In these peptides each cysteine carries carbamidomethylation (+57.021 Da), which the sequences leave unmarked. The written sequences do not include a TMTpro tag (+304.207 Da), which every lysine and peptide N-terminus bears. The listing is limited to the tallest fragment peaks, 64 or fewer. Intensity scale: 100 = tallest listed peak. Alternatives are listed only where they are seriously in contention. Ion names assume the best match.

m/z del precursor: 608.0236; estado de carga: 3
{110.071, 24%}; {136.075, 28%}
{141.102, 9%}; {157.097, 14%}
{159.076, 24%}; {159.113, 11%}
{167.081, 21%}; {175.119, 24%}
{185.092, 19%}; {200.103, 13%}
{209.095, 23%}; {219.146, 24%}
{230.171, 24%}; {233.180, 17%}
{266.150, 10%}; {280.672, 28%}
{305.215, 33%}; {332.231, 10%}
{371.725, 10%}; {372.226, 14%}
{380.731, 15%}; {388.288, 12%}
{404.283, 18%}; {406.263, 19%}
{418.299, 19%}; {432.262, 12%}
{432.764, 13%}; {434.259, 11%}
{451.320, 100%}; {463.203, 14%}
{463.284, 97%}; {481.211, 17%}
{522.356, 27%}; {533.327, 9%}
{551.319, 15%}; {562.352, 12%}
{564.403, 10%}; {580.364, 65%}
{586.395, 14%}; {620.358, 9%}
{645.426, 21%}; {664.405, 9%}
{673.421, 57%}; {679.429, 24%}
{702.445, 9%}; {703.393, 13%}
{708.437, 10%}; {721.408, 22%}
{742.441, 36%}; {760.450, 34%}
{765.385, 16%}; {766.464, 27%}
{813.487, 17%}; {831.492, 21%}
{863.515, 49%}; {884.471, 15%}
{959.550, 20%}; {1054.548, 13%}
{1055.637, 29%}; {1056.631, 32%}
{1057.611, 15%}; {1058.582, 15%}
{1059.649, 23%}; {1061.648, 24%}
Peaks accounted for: 451.320 y1; 580.364 y2; 679.429 y3; 766.464 y4; 863.515 y5; 432.262 y5^2; 406.263 b1; 463.284 b2; 673.421 b4; 760.450 b5; 831.492 b6; 959.550 b7; 562.352 y2-H2O; 742.441 b5-H2O; 813.487 b6-H2O; 645.426 a4; 157.097 int PS-CO; 159.076 int SA; 167.081 int PS-H2O; 185.092 int PS; 200.103 int AQ; 305.215 cleaved tag; 432.764 y5^2 M+1
Best hit: TGPLSAQPSVEK
P(correct): 99%
Modified residues: only the fixed ones
Calculated monoisotopic mass: 1821.0493 Da
Explained intensity: 52%
Species: Homo sapiens
Order not fixed by the main ion series: P3-L4

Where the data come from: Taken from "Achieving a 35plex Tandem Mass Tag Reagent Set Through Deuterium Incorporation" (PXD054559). The sample was sourced from Homo sapiens. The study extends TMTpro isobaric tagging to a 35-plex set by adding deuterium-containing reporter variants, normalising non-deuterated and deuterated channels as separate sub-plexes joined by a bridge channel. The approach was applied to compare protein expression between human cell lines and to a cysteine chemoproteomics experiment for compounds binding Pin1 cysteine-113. Cleavage enzyme: trypsin. The spectra were recorded with HCD fragmentation.